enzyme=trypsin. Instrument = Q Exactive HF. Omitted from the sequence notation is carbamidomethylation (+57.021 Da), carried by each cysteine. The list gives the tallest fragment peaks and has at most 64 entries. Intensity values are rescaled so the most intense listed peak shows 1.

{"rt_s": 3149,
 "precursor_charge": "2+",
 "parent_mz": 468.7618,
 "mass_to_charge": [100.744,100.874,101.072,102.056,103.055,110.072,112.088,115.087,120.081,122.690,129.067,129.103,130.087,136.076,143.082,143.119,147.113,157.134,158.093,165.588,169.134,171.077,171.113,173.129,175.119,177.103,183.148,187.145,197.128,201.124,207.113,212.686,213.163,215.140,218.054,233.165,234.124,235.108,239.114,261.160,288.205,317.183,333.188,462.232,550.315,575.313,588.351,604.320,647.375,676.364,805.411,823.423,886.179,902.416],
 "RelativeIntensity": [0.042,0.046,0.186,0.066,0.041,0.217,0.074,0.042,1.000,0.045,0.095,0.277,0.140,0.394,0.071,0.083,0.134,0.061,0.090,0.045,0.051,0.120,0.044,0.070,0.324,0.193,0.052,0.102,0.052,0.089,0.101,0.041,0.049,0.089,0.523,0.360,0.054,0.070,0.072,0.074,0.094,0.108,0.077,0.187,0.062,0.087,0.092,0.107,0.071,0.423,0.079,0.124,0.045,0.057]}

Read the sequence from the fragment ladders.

The precursor has m/z 468.7618 and charge 2+, which gives a neutral mass of 935.509 Da.

y ladder (C-terminus first), start = water + proton (19.018):
y1 175.119: +156.101 = R
y3 333.188: +158.069 = possibly A + S, or G + T
y4 462.232: +129.044 = E
y5 575.313: +113.081 = L/I
y6 676.364: +101.051 = T
y7 823.423: +147.059 = F
From the last y ion to the intact peptide (MH+): 113.09 = L/I

Sequence with mass gaps: LFTLE{158.069}R. Each L may be isoleucine.

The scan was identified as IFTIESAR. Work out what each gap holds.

158.069 Da is SA, whose residues add up to 158.069.
Its calculated mass is 935.508 Da, and the precursor gives 935.509.

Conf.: very strong, 99%
Ion assignments: [(102.06, "imm(E)"), (112.09, "imm(R-NH3)"), (120.08, "imm(F)"), (158.09, "y1-NH3"), (175.12, "y1"), (233.17, "a2"), (261.16, "b2"), (333.19, "y3"), (462.23, "y4"), (575.31, "y5"), (676.36, "y6"), (805.41, "y7-H2O"), (823.42, "y7")]